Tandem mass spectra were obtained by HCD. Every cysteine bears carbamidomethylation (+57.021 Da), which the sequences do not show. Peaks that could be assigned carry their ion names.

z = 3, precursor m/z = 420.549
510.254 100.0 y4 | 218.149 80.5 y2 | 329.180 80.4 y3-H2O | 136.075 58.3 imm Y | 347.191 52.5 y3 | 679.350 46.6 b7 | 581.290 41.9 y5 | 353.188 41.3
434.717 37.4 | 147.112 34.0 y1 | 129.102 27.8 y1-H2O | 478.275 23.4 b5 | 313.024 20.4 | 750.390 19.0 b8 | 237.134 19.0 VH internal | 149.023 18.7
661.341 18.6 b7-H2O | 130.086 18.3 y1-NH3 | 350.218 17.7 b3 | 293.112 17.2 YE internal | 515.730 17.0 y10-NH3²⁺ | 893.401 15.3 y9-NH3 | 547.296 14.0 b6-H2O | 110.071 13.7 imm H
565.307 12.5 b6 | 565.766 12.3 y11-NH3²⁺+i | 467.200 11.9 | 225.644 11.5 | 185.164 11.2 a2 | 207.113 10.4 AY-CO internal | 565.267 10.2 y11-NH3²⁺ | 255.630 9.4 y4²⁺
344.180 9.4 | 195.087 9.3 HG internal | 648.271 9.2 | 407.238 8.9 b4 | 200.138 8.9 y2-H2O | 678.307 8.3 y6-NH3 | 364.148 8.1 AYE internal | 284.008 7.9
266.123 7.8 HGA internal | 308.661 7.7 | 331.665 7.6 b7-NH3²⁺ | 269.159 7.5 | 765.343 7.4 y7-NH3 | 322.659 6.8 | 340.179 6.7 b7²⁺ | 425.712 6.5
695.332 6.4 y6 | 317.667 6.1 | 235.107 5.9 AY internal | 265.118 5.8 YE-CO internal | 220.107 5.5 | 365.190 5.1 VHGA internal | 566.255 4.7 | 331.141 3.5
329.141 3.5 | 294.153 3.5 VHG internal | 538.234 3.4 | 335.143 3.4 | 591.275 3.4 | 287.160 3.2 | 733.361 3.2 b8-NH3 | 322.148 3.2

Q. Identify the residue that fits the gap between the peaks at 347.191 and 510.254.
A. It works out to 163.063, which fits tyrosine (Y) (residue mass 163.063).

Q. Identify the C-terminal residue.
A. Lysine, K.

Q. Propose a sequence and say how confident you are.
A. IVHGASNAYEAK (0.99)

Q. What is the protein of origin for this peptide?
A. Thioredoxin domain-containing protein 3 (NME8, Q8N427), residues 564 to 575.